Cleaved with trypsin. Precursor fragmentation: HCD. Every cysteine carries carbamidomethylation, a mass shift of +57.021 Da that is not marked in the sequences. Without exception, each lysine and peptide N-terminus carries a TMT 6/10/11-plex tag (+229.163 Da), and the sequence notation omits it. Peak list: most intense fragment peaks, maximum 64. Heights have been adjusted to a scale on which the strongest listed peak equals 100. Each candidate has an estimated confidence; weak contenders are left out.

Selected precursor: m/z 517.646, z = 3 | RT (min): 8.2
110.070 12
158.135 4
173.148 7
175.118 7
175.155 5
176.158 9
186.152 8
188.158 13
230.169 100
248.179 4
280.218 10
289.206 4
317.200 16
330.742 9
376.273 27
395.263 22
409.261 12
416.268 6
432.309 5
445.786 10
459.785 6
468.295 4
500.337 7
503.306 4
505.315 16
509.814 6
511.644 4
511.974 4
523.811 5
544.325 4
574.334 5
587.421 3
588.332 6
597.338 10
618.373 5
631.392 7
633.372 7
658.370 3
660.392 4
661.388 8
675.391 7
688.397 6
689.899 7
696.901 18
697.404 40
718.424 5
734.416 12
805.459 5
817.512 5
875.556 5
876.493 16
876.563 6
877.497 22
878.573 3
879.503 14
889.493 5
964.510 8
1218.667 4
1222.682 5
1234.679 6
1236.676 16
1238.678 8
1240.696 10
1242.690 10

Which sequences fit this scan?
- KTETQEK | 0.99

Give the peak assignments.
376.273 = y1, 505.315 = y2, 633.372 = y3, 734.416 = y4, 964.510 = y6, 587.421 = b1, 817.512 = b3, 409.261 = b3^2+, 459.785 = b4^2+, 523.811 = b5^2+, 588.332 = b6^2+, 511.644 = precursor-18^3+, 511.974 = precursor-17^3+, 230.169 = intact tag

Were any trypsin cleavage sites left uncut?
1, on the C-terminal side of K1.

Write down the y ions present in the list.
y1, y2, y3, y4 and y6.